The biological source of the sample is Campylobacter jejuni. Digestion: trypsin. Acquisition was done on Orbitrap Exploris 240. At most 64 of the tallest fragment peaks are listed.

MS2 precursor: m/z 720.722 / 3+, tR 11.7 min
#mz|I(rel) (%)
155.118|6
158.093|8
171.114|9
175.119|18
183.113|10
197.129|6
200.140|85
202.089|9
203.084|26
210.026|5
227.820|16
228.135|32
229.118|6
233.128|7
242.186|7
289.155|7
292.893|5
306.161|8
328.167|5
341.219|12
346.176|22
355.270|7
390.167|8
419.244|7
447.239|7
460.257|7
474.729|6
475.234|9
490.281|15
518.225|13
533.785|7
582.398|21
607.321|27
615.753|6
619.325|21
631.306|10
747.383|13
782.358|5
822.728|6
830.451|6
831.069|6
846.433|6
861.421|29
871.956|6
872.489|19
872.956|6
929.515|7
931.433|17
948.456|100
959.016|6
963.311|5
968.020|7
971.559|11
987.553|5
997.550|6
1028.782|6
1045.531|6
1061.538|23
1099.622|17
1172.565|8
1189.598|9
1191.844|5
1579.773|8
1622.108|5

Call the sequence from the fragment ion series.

The precursor is at m/z 720.722, its charge is 3+, and its neutral mass is 2159.144 Da.

Take water plus a proton (19.018) as the start and read the y series from the C-terminus:
y1 175.119: +156.101 = R
y2 306.161: +131.042 = M
y3 419.244: +113.083 = L/I
y4 490.281: +71.037 = A
y5 619.325: +129.044 = E
y6 747.383: +128.058 = Q
y7 861.421: +114.038 = N
y8 948.456: +87.035 = S
y9 1061.538: +113.082 = L/I
y10 1189.598: +128.060 = Q
Beyond the last y ion, up to the whole peptide (MH+): 970.55 = residues left unassigned

b series, reading in from the N-terminus, initial value a proton (1.007):
b2 228.135: +227.128 = possibly A + R, or L/I + N, or Q + V
b3 341.219: +113.084 = L/I
b5 582.398: +241.179 = possibly K + L/I
b 971.559: +389.161 = residues left unassigned
b 1099.622: +128.063 = Q

The steps fix {227.128}L{241.179}{389.161}QLSNQEALMR, where a mass stands for residues that they leave open. L is written for L/I.

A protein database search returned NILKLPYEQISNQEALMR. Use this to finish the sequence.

Gap 227.128 -> NI (227.127)
Gap 241.179 -> KL (241.179)
Gap 389.161 -> PYE (389.159)
The peptide's calculated mass is 2159.141 Da.

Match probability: 99%
Peak identities: y1-NH3 158.093; y1 175.119; a2 200.140; b2 228.135; internal LK 242.186; y2 306.161; b3 341.219; internal ILK 355.270; internal PYE 390.167; y3 419.244; y8²⁺ 474.729; y4 490.281; internal PYEQ 518.225; b5 582.398; y15³⁺ 607.321; y5 619.325; internal PYEQI 631.306; y6 747.383; y14²⁺ 846.433; y7 861.421; y8-NH3 931.433; y8 948.456; b8 971.559; y9 1061.538; b9 1099.622; y10-NH3 1172.565; y10 1189.598